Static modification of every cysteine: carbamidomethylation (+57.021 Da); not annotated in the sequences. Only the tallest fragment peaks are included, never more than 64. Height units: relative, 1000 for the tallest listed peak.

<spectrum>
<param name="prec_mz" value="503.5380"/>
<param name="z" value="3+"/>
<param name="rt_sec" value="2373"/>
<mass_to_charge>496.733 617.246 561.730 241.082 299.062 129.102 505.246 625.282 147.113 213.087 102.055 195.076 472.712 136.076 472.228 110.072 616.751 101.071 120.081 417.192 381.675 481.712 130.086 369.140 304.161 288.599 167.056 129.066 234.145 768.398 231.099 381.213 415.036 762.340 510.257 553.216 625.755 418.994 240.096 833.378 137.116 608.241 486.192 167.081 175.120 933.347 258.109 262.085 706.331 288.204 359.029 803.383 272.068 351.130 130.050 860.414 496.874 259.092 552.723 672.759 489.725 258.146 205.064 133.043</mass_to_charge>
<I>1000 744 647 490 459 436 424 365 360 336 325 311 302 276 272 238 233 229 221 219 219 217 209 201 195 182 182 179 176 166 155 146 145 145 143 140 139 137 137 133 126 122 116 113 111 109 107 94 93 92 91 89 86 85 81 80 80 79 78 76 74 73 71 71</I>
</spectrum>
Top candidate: EEQCEAHN[Deamidated]EFSK, probability 0.99
Mods: deamidation on N8; Molecular formula: C61H89N17O26S; Calculated monoisotopic mass: 1507.5885 Da; Error: +2.4 ppm; Explained intensity: 54%; Protein match: A disintegrin and metalloproteinase with thrombospondin motifs 1 (ADAMTS1, Q9UHI8); Position in protein: 623-634; Stretches of unproven order: none
Marked peaks:
147.113 → y1
234.145 → y2
381.213 → y3
510.257 → y4
625.282 → y5
762.340 → y6
381.675 → y6++
833.378 → y7
417.192 → y7++
481.712 → y8++
561.730 → y9++
625.755 → y10++
259.092 → b2
129.102 → y1-H2O
130.086 → y1-NH3
472.712 → y8-H2O++
552.723 → y9-H2O++
553.216 → y9-NH3++
616.751 → y10-H2O++
617.246 → y10-NH3++
241.082 → b2-H2O
369.140 → b3-H2O
102.055 → a1
231.099 → a2
240.096 → int. EQ-H2O
258.109 → int. EQ
101.071 → imm(Q)
110.072 → imm(H)
120.081 → imm(F)
133.043 → imm(C(cam))

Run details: The sample was taken from Homo sapiens. Experimental condition: material: prostate tissue, FFPE radical prostatectomy; extract: whole cell protein extract, FASP digest; method: super-SILAC spike-in, SAX fractionation, Q Exactive. Proteins were subjected to digestion with trypsin. How were the ions fragmented? By HCD.